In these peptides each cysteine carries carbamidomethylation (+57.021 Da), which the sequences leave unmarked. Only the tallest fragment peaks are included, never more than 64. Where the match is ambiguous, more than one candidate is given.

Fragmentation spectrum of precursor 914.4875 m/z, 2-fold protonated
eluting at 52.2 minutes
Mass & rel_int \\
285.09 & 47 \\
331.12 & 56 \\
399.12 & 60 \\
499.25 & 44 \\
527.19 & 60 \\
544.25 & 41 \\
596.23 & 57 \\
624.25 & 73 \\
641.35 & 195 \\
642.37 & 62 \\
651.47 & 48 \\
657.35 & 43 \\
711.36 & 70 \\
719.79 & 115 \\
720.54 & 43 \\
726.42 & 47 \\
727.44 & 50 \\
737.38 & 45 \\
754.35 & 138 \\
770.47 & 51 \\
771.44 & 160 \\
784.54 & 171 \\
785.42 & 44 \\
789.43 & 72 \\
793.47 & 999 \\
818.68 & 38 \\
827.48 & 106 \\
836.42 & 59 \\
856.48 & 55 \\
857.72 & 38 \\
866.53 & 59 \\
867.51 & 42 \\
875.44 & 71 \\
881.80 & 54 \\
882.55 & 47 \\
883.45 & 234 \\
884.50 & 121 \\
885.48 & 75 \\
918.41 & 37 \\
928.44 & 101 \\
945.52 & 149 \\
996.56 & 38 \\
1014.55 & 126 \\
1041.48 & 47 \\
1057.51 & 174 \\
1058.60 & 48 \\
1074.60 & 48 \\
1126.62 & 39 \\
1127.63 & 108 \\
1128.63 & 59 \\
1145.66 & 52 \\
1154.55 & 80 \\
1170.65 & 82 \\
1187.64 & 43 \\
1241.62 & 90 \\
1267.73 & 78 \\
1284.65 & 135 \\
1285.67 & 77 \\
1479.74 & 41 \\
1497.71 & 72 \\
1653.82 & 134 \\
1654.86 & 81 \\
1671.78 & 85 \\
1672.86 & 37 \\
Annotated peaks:
| m/z | ion |
|---|---|
| 331.12 | y2 |
| 945.52 | y8 |
| 1074.60 | y9 |
| 1187.64 | y10 |
| 651.47 | y11^2 |
| 719.79 | y12^2 |
| 793.47 | y13^2 |
| 527.19 | b4 |
| 641.35 | b5 |
| 754.35 | b6 |
| 883.45 | b7 |
| 1041.48 | b9 |
| 1154.55 | b10 |
| 1267.73 | b11 |
| 1497.71 | b13 |
| 1653.82 | b14 |
| 544.25 | y4-17 |
| 657.35 | y5-17 |
| 770.47 | y6-17 |
| 928.44 | y8-17 |
| 1057.51 | y9-17 |
| 1170.65 | y10-17 |
| 1284.65 | y11-17 |
| 784.54 | y13-18^2 |
| 624.25 | b5-17 |
| 737.38 | b6-17 |
| 866.53 | b7-17 |
| 1479.74 | b13-18 |
| 499.25 | a4 |
| 726.42 | a6 |
| 1126.62 | a10 |
| 827.48 | y7-17 or b14^2 |
| 642.37 | b5 13C |
| 867.51 | b7-17 13C |
| 884.50 | b7 13C |
| 1058.60 | y9-17 13C |
| 1285.67 | y11-17 13C |
| 1654.86 | b14 13C |
Rank 1: LEFHNIETGIITERR, probability 99%
Modified residues: none
Calculated mass: 1826.9639 Da
Backbone bonds with an ion: 11 of 14
Measured neutral mass: 1826.960 Da
Residues whose order the peaks leave open: L1-E2, T8-G9, T12-E13

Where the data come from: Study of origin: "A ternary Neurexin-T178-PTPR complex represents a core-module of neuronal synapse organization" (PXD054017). The study's record names Mus musculus and Rattus norvegicus. Enzyme used for proteolysis: trypsin. Fragmentation was carried out by CID. MS2 resolution: low (0.5 m/z tolerance).